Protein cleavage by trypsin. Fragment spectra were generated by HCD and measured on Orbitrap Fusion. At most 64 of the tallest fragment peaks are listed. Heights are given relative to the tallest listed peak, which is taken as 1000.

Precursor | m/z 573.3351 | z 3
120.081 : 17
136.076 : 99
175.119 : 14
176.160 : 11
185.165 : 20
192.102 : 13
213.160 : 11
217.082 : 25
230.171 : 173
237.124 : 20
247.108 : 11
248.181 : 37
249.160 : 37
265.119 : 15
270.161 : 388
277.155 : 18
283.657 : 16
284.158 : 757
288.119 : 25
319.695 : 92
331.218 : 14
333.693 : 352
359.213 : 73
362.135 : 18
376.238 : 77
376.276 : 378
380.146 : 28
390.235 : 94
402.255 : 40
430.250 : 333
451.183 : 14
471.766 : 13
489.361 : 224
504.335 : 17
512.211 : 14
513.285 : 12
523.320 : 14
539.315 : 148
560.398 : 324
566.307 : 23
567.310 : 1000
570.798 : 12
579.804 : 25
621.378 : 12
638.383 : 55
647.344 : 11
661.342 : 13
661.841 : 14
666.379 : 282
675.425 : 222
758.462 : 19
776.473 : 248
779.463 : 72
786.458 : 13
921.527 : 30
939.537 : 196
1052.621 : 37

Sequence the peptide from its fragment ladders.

The neutral mass calculated from the precursor m/z 573.3351 and charge 3+ is 1716.983 Da.

The y-ion series, read from the C-terminus, with a start of 19.018 (water plus a proton):
y1 376.276: +357.258 = K(+229.16)
y2 489.361: +113.085 = L/I
y3 560.398: +71.037 = A
y4 675.425: +115.027 = D
y5 776.473: +101.048 = T
y6 939.537: +163.064 = Y
y7 1052.621: +113.084 = L/I
Going from the last y ion to the whole peptide (MH+): 665.37 = residues left unassigned

From a start of one proton (1.007), the b ions read from the N-terminal end:
b1 359.213: +358.206 = E with the terminal +229.16
b2 430.250: +71.037 = A
b3 567.310: +137.060 = H
b4 666.379: +99.069 = V
b5 779.463: +113.084 = L/I

The match is the peptide [TMT6plex]-EAHVIYTDALK[TMT6plex]. Its calculated mass is 1716.982 Da. These steps cannot tell L from I.

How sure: confident, 99%
Labelled peaks: 567.310: b3, 284.158: b3^2, 376.276: y1, 333.693: b4^2, 430.250: b2, 560.398: y3, 666.379: b4, 776.473: y5, 489.361: y2, 675.425: y4, 939.537: y6, 230.171: cleaved tag, 539.315: a3, 136.076: imm Y, 390.235: b5^2, 359.213: b1, 779.463: b5, 638.383: a4, 402.255: a2, 249.160: int(IY-CO), 1052.621: y7, 921.527: y6-H2O, 380.146: int(YTD), 288.119: int(TDA), 579.804: b8^2, 217.082: int(TD), 185.165: int(VI-CO), 237.124: int(YT-CO), 758.462: y5-H2O, 362.135: int(YTD-H2O), 277.155: int(IY), 265.119: int(YT), 331.218: a1, 451.183: int(YTDA), 471.766: b6^2, 570.798: b8-H2O^2, 513.285: b7-H2O^2, 247.108: int(YT-H2O), 213.160: int(VI)